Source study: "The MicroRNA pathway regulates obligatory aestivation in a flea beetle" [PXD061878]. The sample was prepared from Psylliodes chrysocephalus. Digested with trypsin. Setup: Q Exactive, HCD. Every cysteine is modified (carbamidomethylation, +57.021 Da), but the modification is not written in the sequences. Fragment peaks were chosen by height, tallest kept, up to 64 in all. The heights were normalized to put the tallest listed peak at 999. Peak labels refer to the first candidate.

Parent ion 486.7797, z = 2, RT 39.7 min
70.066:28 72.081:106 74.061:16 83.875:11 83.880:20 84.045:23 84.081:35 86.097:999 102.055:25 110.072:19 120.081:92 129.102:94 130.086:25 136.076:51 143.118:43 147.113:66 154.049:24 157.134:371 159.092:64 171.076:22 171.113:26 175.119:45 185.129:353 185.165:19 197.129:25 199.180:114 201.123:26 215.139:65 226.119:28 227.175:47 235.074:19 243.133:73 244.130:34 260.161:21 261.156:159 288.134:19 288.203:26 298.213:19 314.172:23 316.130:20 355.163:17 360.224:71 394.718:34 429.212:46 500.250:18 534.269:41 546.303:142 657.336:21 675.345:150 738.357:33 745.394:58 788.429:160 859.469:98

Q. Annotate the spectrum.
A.
- 72.081: immonium V
- 84.045: immonium E-H2O
- 84.081: immonium K-NH3
- 86.097: immonium L/I
- 102.055: immonium E
- 129.102: y1-H2O
- 130.086: y1-NH3
- 147.113: y1
- 157.134: a2
- 159.092: immonium W
- 185.129: b2
- 215.139: int(IE-CO)
- 243.133: int(IE)
- 244.130: y2-NH3
- 261.156: y2
- 288.134: int(EW-CO)
- 298.213: b3
- 314.172: int(AIE)
- 316.130: int(EW)
- 360.224: y3
- 394.718: y6 2+
- 429.212: int(IEW)
- 500.250: int(AIEW)
- 546.303: y4
- 657.336: y5-H2O
- 675.345: y5
- 788.429: y6
- 859.469: y7

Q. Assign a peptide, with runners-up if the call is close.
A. LAIEWVNK 99%

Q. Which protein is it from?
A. Carboxylic ester hydrolase (PSYICH_LOCUS13449, A0A9P0GKW7), residues 187 to 194 (shared; other genes: 2).

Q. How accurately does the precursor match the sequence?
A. Using the theoretical m/z of 486.7793, one obtains an error of +0.9 ppm.

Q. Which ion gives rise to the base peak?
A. m/z 86.097 is immonium L/I: the immonium ion of leucine or isoleucine.